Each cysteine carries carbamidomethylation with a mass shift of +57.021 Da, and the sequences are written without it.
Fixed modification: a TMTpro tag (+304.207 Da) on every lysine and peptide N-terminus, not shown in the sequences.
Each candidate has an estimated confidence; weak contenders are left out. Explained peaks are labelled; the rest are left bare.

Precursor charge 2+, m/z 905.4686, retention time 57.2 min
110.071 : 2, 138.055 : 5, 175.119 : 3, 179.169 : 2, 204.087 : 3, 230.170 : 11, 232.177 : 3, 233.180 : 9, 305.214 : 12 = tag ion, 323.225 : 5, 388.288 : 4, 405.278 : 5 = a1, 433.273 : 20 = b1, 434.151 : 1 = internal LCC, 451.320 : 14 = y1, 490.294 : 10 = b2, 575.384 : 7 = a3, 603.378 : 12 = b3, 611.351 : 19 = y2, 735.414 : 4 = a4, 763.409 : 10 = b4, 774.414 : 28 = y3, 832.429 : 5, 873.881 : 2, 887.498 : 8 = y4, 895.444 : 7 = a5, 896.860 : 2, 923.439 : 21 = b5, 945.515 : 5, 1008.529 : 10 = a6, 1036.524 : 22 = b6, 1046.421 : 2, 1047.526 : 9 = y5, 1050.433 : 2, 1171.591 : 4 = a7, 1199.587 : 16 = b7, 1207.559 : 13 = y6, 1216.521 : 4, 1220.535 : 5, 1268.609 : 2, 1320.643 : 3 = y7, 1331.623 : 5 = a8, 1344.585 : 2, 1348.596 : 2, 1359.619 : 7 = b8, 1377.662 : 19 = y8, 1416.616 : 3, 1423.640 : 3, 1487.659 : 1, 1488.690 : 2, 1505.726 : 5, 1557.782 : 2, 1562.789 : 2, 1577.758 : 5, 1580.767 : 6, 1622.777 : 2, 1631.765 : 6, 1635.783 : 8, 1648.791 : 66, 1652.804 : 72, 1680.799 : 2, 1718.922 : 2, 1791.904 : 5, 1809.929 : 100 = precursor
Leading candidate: QGLCCIYCK
Probability: 99%
Mods: only the fixed ones
Formula: C65[13C]14H130N16[15N]4O21S3
Theoretical neutral mass: 1808.9233 Da
Precursor error: -0.3 ppm
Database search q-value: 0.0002
Residues whose order the peaks leave open: none

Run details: The sample derives from Rattus norvegicus. Experimental condition: material: hippocampus; time: aged (70 weeks old at start); tmt mix: ethanol gavage and water gavage rats; fraction: 12. Enzyme used for proteolysis: trypsin. Data were collected on Q Exactive HF.